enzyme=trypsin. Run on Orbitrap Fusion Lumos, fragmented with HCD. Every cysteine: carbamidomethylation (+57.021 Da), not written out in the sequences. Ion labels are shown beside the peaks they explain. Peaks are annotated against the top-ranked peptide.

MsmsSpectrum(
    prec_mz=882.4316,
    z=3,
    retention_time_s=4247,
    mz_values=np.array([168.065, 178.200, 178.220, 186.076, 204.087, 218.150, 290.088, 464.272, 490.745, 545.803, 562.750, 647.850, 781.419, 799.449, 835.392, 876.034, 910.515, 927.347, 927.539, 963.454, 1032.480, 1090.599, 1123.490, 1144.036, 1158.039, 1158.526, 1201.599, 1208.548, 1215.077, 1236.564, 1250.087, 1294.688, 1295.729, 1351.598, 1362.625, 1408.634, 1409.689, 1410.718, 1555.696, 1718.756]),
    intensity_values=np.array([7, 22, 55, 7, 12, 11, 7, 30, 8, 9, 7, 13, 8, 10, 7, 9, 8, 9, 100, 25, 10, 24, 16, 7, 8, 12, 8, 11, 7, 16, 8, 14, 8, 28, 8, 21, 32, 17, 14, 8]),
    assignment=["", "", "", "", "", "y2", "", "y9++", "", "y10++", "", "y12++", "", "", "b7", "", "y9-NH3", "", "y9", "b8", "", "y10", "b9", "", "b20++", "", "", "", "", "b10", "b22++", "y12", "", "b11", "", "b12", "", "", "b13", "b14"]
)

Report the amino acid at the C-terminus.
K = lysine.

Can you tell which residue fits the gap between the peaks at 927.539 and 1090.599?
The residue matching the gap of 163.060 is tyrosine (Y), residue mass 163.063.

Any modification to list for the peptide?
Yes, list deamidation on N11.

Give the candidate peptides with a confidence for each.
TGDEIRYQCIN[+0.9840]GFYPATRGNIAK
Confidence: 99%

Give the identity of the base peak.
The m/z 927.539 peak is y9, meaning the last 9 residues (PATRGNIAK), charge 1+.

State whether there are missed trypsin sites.
2, namely after R6 and R18.

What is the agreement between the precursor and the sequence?
Calculated m/z 882.4307 implies an error of +1.0 ppm.

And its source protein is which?
Complement factor H (CFH, H9H3P6), residues 286 to 308; number of other genes with the same peptide: 2.